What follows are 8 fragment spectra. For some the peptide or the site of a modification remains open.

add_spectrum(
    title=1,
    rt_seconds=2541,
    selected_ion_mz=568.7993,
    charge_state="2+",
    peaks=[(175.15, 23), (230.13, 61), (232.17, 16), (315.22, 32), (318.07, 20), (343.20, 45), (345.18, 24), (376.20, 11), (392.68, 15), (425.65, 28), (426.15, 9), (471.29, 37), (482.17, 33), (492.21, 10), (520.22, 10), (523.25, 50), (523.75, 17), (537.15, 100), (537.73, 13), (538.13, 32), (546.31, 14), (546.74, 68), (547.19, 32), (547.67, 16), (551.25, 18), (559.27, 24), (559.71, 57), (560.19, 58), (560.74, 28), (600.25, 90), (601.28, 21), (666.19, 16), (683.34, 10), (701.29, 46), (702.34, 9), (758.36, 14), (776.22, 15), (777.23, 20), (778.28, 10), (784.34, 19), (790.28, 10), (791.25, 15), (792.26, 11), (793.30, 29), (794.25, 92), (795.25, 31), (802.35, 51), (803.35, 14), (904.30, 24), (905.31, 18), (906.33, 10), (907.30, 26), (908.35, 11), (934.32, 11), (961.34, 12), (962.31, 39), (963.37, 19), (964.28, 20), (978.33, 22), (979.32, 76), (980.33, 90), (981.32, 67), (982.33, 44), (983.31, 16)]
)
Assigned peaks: 175.15 -> y1; 315.22 -> a1; 318.07 -> y2-NH3; 343.20 -> b1; 471.29 -> b2; 537.15 -> y4; 559.71 -> precursor-H2O++; 600.25 -> b3; 601.28 -> b3 13C; 666.19 -> y5; 683.34 -> b4-H2O; 701.29 -> b4; 702.34 -> b4 13C; 776.22 -> y6-H2O; 777.23 -> y6-NH3; 778.28 -> y6-NH3 13C; 784.34 -> b5-H2O; 794.25 -> y6; 795.25 -> y6 13C; 802.35 -> b5; 803.35 -> b5 13C; 962.31 -> b6; 963.37 -> b6 13C
Top candidate: (tmt)-IQETTC(cam)R (99%)

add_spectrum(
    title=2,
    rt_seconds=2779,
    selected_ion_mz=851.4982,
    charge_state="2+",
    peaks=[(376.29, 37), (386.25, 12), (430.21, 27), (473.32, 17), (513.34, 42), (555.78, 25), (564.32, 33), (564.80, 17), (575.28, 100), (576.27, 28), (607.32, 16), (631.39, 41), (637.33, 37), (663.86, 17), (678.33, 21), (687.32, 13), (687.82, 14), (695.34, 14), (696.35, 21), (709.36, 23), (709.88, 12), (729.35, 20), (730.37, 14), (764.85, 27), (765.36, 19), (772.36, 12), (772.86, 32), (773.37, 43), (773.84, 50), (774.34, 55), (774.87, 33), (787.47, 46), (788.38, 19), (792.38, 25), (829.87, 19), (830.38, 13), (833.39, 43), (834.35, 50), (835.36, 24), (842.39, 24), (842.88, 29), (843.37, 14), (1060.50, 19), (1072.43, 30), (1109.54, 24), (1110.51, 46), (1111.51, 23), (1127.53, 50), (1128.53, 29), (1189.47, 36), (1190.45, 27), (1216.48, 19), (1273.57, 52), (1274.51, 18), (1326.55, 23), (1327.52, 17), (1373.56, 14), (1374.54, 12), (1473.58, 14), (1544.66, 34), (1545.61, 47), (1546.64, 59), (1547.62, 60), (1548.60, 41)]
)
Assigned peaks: 376.29 -> y1; 513.34 -> y2; 564.32 -> y5++; 575.28 -> b3; 576.27 -> b3 13C; 663.86 -> b7++; 687.82 -> y7++; 842.39 -> precursor-H2O++; 1060.50 -> b5; 1127.53 -> y5; 1128.53 -> y5 13C
Top candidate: (tmt)-VMDQK(tmt)EHK(tmt) (90%)

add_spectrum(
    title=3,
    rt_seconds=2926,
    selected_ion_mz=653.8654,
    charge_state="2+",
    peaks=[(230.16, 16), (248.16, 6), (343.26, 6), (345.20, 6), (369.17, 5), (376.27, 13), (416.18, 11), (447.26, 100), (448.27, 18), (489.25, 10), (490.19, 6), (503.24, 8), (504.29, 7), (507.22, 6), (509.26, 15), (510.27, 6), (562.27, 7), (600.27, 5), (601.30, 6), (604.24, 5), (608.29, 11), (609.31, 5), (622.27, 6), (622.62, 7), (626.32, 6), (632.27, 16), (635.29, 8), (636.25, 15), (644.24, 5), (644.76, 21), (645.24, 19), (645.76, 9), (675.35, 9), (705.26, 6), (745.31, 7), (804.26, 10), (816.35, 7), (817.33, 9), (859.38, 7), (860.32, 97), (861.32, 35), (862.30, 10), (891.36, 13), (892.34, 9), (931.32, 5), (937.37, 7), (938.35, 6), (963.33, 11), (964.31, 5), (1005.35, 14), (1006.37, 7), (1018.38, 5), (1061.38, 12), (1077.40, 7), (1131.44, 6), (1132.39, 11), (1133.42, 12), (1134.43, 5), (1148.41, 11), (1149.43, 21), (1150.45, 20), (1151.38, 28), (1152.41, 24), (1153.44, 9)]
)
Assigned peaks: 376.27 -> y1; 416.18 -> b2; 447.26 -> y2; 448.27 -> y2 13C; 503.24 -> b3; 562.27 -> y3; 604.24 -> a4; 632.27 -> b4; 644.76 -> precursor-H2O++; 675.35 -> y4; 745.31 -> b5; 860.32 -> b6; 861.32 -> b6 13C; 891.36 -> y6; 892.34 -> y6 13C; 931.32 -> b7
Top candidate: (tmt)-GESELDAK(tmt) (99%)

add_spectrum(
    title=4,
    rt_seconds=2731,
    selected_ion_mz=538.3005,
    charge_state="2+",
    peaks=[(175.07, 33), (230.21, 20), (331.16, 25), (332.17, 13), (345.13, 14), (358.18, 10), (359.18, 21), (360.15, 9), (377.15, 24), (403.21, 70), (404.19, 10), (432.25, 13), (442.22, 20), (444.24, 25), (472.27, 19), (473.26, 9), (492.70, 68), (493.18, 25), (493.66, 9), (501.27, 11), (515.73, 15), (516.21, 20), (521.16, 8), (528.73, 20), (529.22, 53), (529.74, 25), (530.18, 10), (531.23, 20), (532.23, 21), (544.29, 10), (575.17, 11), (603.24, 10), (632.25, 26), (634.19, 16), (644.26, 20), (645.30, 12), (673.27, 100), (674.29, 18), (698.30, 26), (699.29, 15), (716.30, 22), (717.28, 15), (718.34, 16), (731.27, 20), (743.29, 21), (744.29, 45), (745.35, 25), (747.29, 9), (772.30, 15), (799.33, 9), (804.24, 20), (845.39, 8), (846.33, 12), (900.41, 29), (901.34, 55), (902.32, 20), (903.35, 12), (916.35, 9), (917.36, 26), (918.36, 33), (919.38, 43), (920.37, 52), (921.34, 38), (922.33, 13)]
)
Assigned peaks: 175.07 -> y1; 331.16 -> a1; 359.18 -> b1; 432.25 -> y4; 444.24 -> a2; 472.27 -> b2; 501.27 -> a3; 644.26 -> b4; 717.28 -> y7; 743.29 -> b5; 901.34 -> b7; 902.32 -> b7 13C
Top candidate: (tmt)-ELGDVSAR (75%)

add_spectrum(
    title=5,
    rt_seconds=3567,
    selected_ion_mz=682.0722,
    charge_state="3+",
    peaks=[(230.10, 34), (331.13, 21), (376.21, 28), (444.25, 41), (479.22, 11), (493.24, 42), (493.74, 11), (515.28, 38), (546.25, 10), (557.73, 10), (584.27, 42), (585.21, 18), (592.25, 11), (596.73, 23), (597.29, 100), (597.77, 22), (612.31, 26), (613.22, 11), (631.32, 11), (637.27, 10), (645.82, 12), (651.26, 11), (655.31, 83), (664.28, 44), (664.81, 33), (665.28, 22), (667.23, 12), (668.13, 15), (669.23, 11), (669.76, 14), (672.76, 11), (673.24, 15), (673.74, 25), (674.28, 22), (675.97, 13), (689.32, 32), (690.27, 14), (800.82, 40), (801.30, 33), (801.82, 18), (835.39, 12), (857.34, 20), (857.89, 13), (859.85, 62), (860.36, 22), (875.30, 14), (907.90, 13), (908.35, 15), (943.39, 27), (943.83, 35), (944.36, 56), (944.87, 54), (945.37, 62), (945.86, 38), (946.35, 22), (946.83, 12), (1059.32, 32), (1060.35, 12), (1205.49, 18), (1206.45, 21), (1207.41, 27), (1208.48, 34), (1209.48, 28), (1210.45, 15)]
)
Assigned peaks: 331.13 -> b1; 376.21 -> y1; 444.25 -> b2; 493.24 -> b5++; 592.25 -> y3; 689.32 -> y4; 690.27 -> y4 13C; 800.82 -> y10++; 835.39 -> b11++; 857.89 -> y11++; 875.30 -> y5; 1059.32 -> y7; 1060.35 -> y7 13C
Top candidate: (tmt)-TLPSK(tmt)PSWPSEK(tmt) (98%)

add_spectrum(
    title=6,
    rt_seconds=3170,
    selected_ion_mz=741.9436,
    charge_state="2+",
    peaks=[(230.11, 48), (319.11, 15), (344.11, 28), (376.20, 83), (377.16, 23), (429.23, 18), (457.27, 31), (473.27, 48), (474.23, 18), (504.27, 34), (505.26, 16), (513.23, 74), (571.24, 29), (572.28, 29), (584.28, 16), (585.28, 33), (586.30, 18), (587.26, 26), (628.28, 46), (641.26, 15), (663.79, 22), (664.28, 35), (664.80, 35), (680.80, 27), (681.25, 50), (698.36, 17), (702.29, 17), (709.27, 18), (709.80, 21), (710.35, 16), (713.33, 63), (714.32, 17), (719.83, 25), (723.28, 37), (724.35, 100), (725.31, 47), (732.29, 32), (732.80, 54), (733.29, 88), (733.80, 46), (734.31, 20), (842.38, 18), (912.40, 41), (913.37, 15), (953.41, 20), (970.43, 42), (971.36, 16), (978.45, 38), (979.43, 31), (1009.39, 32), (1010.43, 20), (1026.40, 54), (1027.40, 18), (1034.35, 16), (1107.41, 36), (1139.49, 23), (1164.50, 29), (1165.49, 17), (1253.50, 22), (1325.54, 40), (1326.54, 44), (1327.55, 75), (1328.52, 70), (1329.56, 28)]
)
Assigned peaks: 344.11 -> b1; 376.20 -> y1; 377.16 -> y1 13C; 429.23 -> a2; 457.27 -> b2; 513.23 -> y2; 571.24 -> b3; 628.28 -> b4; 641.26 -> y3; 723.28 -> b5-H2O; 732.80 -> precursor-H2O++; 842.38 -> b6; 912.40 -> y6; 913.37 -> y6 13C; 953.41 -> b7-NH3; 970.43 -> b7; 971.36 -> b7 13C; 1026.40 -> y7; 1027.40 -> y7 13C; 1107.41 -> b8; 1139.49 -> y8
Top candidate: (tmt)-NINGITQHK(tmt) (99%)

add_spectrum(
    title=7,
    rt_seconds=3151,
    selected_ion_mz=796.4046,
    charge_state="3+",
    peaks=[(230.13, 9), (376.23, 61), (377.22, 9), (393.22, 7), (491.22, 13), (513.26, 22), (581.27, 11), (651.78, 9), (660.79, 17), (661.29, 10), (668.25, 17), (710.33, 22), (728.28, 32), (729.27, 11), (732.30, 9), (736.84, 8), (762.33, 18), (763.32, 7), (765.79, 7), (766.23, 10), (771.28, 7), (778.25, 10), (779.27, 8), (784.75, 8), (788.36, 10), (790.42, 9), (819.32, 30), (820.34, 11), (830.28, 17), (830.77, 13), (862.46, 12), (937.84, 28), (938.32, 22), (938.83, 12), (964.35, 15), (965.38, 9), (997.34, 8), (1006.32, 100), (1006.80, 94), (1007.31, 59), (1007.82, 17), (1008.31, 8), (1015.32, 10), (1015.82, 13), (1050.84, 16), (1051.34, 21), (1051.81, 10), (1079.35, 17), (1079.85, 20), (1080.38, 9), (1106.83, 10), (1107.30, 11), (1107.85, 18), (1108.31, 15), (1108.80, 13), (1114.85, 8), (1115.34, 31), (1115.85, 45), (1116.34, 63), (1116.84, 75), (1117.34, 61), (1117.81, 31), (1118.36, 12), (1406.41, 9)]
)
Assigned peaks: 376.23 -> y1; 377.22 -> y1 13C; 491.22 -> y2; 513.26 -> b3; 710.33 -> b5-H2O; 728.28 -> b5; 729.27 -> b5 13C; 762.33 -> y5; 763.32 -> y5 13C; 784.75 -> b13++; 790.42 -> precursor-H2O+++; 819.32 -> y6; 820.34 -> y6 13C; 830.28 -> y14++; 937.84 -> y16++; 964.35 -> b7-NH3; 965.38 -> b7-NH3 13C; 997.34 -> b18-H2O++; 1006.32 -> b18++; 1051.34 -> y18++
Top candidate: (tmt)-GPETNPRPGSC(cam)SVGPSSDK(tmt) (90%)

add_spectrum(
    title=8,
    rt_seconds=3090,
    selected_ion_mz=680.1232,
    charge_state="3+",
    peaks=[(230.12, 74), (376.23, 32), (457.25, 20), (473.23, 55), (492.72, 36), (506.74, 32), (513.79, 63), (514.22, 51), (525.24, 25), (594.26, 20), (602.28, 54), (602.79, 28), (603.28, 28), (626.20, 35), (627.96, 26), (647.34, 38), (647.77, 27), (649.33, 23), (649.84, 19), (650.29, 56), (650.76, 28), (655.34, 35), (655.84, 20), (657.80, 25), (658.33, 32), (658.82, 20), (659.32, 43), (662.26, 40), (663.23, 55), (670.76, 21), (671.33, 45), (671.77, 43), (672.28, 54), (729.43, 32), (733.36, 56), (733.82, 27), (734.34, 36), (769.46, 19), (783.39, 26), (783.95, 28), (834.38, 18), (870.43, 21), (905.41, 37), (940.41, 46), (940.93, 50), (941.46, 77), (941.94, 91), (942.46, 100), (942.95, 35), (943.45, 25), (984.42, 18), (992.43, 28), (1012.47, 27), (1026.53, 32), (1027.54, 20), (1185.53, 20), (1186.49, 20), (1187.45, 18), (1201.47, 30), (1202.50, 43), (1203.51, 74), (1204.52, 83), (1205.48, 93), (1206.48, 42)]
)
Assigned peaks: 376.23 -> y1; 457.25 -> b5++; 473.23 -> y2; 506.74 -> b6++; 513.79 -> y5++; 655.34 -> y8++; 729.43 -> b3; 733.82 -> b8++; 783.95 -> b9++; 834.38 -> y9++; 1012.47 -> b6; 1026.53 -> y5; 1027.54 -> y5 13C
Top candidate: (tmt)-AAK(tmt)PSVPK(tmt)VPK(tmt) (90%)

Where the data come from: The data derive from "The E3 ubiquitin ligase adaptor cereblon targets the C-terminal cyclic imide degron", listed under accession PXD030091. The study covers Homo sapiens and Bos taurus. Peptides were produced with trypsin as the protease. Fragment spectra were generated by CID and measured on Orbitrap Fusion Lumos. MS2 resolution: low (0.5 m/z tolerance).